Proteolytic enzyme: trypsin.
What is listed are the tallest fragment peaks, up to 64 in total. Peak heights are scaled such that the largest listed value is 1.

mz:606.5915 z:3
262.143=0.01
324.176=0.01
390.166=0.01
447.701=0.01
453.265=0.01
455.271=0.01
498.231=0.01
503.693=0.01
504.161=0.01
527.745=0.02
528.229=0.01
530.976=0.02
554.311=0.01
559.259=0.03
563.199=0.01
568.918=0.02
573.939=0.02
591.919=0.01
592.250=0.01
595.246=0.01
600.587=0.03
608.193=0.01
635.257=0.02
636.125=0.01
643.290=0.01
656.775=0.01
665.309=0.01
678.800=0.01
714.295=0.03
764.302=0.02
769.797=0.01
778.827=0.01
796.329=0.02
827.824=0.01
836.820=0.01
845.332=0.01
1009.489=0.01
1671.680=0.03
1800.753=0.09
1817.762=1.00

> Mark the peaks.
y2 at 262.143, b6-H2O^2 at 390.166, b4 at 453.265, b8^2 at 527.745, b5 at 554.311, p-H3PO4^3 at 573.939, p-H2O^3 at 600.587, y5 at 635.257, b10^2 at 656.775, b11^2 at 714.295, y6 at 764.302, b12^2 at 778.827, b13-NH3^2 at 827.824, b13 at 1671.680

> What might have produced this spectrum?
RAPQTY[+79.9663]EKEEDEDK (confident, 99%)

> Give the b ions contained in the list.
b4, b5, b8, b10, b11, b12 and b13.